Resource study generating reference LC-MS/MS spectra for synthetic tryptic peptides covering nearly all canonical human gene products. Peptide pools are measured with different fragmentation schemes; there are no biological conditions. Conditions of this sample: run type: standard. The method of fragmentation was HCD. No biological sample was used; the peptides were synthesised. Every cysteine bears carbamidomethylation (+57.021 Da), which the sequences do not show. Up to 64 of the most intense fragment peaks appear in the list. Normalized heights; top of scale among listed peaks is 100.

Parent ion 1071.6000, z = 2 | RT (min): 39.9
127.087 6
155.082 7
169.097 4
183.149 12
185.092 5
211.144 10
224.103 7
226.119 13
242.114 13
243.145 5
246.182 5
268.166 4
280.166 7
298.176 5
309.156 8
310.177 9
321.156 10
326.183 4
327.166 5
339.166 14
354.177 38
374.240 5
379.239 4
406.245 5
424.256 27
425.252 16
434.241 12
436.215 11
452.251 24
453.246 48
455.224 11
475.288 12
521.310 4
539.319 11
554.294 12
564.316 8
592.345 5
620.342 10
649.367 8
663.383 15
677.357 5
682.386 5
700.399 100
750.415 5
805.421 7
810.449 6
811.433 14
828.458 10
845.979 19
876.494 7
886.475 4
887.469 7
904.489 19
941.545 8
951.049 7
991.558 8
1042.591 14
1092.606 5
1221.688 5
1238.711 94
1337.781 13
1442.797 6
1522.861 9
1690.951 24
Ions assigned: 246.182 [y2], 374.240 [y3], 475.288 [y4], 700.399 [y6], 828.458 [y7], 941.545 [y8], 1042.591 [y9], 1238.711 [y11], 1337.781 [y12], 1522.861 [y14], 1690.951 [y16], 845.979 [y16^2+], 951.049 [y18^2+], 155.082 [b2], 242.114 [b3], 339.166 [b4], 452.251 [b5], 620.342 [b7], 677.357 [b8], 805.421 [b9], 904.489 [b10], 1442.797 [b15], 682.386 [y6-H2O], 810.449 [y7-H2O], 811.433 [y7-NH3], 1221.688 [y11-NH3], 224.103 [b3-H2O], 321.156 [b4-H2O], 434.241 [b5-H2O], 886.475 [b10-H2O], 887.469 [b10-NH3], 127.087 [a2], 424.256 [a5], 592.345 [a7], 649.367 [a8], 876.494 [a10], 169.097 [internal-PA], 183.149 [internal-PL-CO], 185.092 [internal-PS], 211.144 [internal-PL], 226.119 [internal-QP], 280.166 [internal-SPL-H2O], 298.176 [internal-SPL], 309.156 [internal-PQT-H2O], 327.166 [internal-PQT], 354.177 [internal-QPQ], 453.246 [internal-PAGQV], 455.224 [internal-QPQT], 539.319 [internal-PVTLQ], 554.294 [internal-PQTQV], 564.316 [internal-PLPAGQ]
Best candidate: GPSPLPAGQVPVTLQPQTQVK
Probability correct: 99%
Theoretical neutral mass: 2141.1845 Da
Backbone bonds with an ion: 15 of 20
Precursor neutral mass: 2141.185 Da
Residues the ladder does not order: G1-P2, P6-A7, P11-V12, P16-Q17, V20-K21